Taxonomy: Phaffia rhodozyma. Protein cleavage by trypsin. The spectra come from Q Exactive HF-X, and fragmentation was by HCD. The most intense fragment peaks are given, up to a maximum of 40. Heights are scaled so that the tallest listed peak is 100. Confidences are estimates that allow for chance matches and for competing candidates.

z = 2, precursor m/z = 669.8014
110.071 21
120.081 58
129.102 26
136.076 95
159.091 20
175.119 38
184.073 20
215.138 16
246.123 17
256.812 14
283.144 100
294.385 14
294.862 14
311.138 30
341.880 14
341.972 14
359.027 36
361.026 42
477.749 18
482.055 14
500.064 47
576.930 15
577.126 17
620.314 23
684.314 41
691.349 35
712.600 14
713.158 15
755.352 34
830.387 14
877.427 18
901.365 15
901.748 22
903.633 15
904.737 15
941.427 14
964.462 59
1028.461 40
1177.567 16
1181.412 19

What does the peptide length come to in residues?
It contains 10 residues.

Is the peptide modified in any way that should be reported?
Yes. Modification entry: oxidation on M7.

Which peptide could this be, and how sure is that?
YFSWAAM[Oxidation]QYR, near certain, 99%

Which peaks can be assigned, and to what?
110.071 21 ?
120.081 58 imm. F
129.102 26 ?
136.076 95 imm. Y
159.091 20 imm. W
175.119 38 y1
184.073 20 ?
215.138 16 ?
246.123 17 ?
256.812 14 ?
283.144 100 a2
294.385 14 ?
294.862 14 ?
311.138 30 b2
341.880 14 ?
341.972 14 ?
359.027 36 ?
361.026 42 ?
477.749 18 ?
482.055 14 ?
500.064 47 ?
576.930 15 ?
577.126 17 ?
620.314 23 y5-CH4SO
684.314 41 y5
691.349 35 y6-CH4SO
712.600 14 ?
713.158 15 ?
755.352 34 y6
830.387 14 ?
877.427 18 y7-CH4SO
901.365 15 ?
901.748 22 ?
903.633 15 ?
904.737 15 ?
941.427 14 y7
964.462 59 y8-CH4SO
1028.461 40 y8
1177.567 16 ?
1181.412 19 ?